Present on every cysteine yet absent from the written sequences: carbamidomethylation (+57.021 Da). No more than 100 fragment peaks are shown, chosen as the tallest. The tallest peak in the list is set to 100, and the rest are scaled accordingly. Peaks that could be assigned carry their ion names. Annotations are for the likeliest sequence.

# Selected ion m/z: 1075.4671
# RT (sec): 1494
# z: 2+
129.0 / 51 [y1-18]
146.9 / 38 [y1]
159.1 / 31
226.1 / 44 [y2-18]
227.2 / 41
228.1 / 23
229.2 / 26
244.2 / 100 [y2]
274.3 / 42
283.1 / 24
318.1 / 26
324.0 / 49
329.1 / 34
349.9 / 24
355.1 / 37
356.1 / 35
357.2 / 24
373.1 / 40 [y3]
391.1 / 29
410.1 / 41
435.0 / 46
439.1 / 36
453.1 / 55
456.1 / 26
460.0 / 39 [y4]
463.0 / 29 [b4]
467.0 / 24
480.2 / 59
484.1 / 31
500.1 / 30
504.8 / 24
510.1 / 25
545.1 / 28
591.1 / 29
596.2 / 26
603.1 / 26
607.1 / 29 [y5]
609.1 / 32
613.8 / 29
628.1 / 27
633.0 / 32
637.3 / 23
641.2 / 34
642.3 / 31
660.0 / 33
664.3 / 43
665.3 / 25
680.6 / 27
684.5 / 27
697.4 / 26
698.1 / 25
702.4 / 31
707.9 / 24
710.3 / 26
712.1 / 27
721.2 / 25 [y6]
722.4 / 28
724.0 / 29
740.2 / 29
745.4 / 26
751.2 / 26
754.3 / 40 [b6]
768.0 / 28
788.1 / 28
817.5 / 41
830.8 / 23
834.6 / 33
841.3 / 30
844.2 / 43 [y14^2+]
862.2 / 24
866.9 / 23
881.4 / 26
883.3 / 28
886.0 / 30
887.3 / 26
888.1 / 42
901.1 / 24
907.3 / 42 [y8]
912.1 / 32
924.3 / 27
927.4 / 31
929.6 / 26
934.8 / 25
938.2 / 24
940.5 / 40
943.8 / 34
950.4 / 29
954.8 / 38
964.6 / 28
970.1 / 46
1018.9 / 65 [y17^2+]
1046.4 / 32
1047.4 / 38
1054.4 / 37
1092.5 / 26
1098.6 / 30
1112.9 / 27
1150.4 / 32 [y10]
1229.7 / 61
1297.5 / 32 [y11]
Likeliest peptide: IGEYCMVFNESVNM(ox)SEPK [almost certain, 99%]
Formula: C91H140N22O32S3 | Intensity explained: 20% | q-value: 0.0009 | Protein match: SOSS complex subunit B homolog (CG5181, Q9VM17) | Protein positions: 97-114 | Stretches of unproven order: G2-Y4, C5-M6, N9-E10, S11-V12

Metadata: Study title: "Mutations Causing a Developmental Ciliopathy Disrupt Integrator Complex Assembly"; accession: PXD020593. Organisms in this study: Drosophila melanogaster and Homo sapiens. The sample: strain: S2. Cleaved with trypsin. These spectra were measured on Orbitrap Fusion. Expect fragment mass errors of up to 0.5 m/z.